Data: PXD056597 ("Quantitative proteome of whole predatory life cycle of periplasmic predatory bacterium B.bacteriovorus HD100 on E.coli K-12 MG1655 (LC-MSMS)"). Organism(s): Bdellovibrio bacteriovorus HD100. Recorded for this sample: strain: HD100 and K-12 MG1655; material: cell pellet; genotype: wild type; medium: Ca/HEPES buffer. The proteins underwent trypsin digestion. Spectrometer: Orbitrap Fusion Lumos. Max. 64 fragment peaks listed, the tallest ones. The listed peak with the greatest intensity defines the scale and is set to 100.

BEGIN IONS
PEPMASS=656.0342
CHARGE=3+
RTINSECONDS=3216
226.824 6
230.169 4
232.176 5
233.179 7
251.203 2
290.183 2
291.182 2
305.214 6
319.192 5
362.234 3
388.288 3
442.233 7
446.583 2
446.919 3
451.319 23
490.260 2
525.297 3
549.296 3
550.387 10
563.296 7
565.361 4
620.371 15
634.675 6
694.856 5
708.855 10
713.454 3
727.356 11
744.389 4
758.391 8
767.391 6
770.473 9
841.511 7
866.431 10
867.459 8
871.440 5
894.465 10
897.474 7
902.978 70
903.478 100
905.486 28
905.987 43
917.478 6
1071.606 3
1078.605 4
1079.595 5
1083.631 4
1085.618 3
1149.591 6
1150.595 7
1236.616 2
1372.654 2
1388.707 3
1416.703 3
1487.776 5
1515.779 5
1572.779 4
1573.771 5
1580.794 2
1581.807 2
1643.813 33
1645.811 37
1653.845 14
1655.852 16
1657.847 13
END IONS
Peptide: [+304.2071]-GYSDRIEAGYVK[+304.2071], 99%
Modifications: a TMTpro tag on the N-terminus and a TMTpro tag on K12
Elemental formula: C76[13C]14H142N18[15N]4O26
Theoretical neutral mass: 1965.0817 Da
Matched intensity: 24%
Bonds covered: 9 of 11
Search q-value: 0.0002
Protein match: Electron transfer flavoprotein-ubiquinone oxidoreductase (etf-QO, Q6MPB3)
Order not fixed by the main ion series: S3-D4, I6-E7
Fragment ions: 451.32 (y1) | 550.39 (y2) | 713.45 (y3) | 770.47 (y4) | 841.51 (y5) | 1083.63 (y7) | 620.37 (y8^2) | 362.23 (b1) | 525.30 (b2) | 727.36 (b4) | 442.23 (b5^2) | 563.30 (b7^2) | 1416.70 (b10) | 708.86 (b10^2) | 1515.78 (b11) | 758.39 (b11^2) | 866.43 (b5-NH3) | 490.26 (b6-NH3^2) | 1236.62 (b9-NH3) | 1388.71 (a10) | 1487.78 (a11) | 305.21 (tag ion)